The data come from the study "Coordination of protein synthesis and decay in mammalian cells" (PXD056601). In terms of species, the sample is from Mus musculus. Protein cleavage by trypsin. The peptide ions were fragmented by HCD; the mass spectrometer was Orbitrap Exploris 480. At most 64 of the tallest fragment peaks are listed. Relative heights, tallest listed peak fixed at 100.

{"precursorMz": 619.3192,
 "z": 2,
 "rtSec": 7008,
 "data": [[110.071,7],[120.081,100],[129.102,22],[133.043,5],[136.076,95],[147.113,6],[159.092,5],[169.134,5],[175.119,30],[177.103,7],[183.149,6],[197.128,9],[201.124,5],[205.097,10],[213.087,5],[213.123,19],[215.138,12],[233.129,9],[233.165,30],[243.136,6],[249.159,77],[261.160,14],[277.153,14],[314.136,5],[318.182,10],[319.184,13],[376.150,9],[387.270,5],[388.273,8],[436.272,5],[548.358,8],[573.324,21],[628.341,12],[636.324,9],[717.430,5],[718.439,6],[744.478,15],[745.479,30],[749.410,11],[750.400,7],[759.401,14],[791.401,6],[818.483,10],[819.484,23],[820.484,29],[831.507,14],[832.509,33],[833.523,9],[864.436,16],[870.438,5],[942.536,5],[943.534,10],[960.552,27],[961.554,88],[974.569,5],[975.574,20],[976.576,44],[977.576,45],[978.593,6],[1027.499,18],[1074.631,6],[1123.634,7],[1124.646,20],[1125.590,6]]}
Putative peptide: LPYDLWFQR, very strong, 99%
Cleavages seen: 5 of 8
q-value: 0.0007
Protein: TBC1 domain family member 7 (Tbc1d7, Q9D0K0)
Residues: 201-209
Observed mass: 1236.624 Da
Ion assignments: 120.081 imm(F); 136.076 imm(Y); 175.119 y1; 1027.499 y7; 864.436 y6; 749.410 y5; 636.324 y4; 376.150 internal PYD; 183.149 a2; 159.092 imm(W)
Another precursor seems to contribute: YIESPVLFLR/2 at m/z 618.85, with 277.153 b2; 548.358 y4; 744.478 y6; 831.507 y7; 960.552 y8